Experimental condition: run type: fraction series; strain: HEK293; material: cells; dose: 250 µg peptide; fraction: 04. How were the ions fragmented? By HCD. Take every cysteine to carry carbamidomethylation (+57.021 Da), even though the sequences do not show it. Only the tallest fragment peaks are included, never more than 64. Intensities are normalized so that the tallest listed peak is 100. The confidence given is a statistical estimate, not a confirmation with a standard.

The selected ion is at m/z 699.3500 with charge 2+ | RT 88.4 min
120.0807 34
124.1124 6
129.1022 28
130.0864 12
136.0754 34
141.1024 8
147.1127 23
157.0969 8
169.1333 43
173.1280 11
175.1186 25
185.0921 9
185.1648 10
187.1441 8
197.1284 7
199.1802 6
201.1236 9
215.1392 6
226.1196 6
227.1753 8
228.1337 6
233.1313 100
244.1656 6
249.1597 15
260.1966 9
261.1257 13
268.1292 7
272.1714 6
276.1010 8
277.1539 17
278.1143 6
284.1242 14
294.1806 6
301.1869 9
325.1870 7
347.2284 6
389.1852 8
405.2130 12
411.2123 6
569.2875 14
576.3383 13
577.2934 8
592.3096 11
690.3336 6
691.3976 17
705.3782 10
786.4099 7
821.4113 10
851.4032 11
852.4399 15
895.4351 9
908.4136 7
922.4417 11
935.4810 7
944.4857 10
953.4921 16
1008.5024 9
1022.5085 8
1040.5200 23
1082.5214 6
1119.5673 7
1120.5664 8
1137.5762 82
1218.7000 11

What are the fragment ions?
233.1313 = a2, 1137.5762 = y10, 120.0807 = imm F, 129.1022 = y1-H2O, 147.1127 = y1, 1040.5200 = y9, 953.4921 = y8, 852.4399 = y7, 569.2875 = y10++, 576.3383 = y5, 261.1257 = b2, 130.0864 = y1-NH3, 173.1280 = int(SL-CO), 705.3782 = y6, 201.1236 = int(SL), 185.0921 = int(PS), 260.1966 = y2, 157.0969 = int(PS-CO), 1022.5085 = y9-H2O, 1120.5664 = y10-H2O isotope, 197.1284 = b2-CH4SO, 935.4810 = y8-H2O, 1119.5673 = y10-H2O, 294.1806 = b3-CH4SO, 347.2284 = y3

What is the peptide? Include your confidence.
M[Oxidation]LPSTFETQSLK, high